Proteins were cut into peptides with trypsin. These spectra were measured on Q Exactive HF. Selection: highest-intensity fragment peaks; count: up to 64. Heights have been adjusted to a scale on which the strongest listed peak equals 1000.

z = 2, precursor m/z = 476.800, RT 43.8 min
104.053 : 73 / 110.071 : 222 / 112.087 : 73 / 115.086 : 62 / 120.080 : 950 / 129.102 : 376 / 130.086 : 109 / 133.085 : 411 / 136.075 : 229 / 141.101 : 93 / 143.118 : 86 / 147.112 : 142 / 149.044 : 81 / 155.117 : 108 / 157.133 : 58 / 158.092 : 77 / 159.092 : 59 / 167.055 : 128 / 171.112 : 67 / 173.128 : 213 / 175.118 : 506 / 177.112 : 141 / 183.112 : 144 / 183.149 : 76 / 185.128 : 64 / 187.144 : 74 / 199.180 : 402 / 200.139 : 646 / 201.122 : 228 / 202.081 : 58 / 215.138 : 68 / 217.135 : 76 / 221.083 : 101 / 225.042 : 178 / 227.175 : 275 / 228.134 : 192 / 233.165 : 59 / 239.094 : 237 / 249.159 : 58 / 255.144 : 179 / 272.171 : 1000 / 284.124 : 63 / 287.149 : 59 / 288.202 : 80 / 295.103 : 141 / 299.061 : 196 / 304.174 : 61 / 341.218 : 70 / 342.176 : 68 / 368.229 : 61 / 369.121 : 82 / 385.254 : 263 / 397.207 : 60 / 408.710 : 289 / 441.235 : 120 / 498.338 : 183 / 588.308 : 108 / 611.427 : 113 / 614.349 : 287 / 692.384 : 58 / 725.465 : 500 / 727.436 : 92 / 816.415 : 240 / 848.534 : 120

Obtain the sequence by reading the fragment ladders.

The precursor ion (m/z 476.800, charge 2+) has a neutral mass of 951.585 Da.

Here is the y series, read from the C-terminus and starting from water plus a proton (19.018):
y1 175.118: +156.100 = R
y2 272.171: +97.053 = P
y3 385.254: +113.083 = L/I
y4 498.338: +113.084 = L/I
y5 611.427: +113.089 = L/I
y6 725.465: +114.038 = N
Interval from the last y ion to the full peptide (MH+): 227.13 = a mass that would fit A + R, or L/I + N, or Q + V

b ions: N-terminus first, starting mass one proton (1.007):
b2 228.134: +227.127 = a mass that would fit A + R, or L/I + N, or Q + V
b3 342.176: +114.042 = N

The steps fix <227.127>NLLLPR, where a mass stands for residues that they leave open. Leu and Ile weigh the same, so both are written L.

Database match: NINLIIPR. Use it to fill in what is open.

- NI: calculated 227.127, observed 227.127
Calculated mass 951.587 Da; observed 951.585 Da.

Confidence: 0.99
Marked peaks:
- 175.12: y1 +R
- 272.17: y2 +P
- 385.25: y3 +I
- 498.34: y4 +I
- 611.43: y5 +L
- 725.47: y6 +N
- 228.13: b2 +NI
- 342.18: b3 +N
- 158.09: y1-NH3
- 255.14: y2-NH3
- 368.23: y3-NH3
- 200.14: a2
- 341.22: int INL
- 112.09: imm R-NH3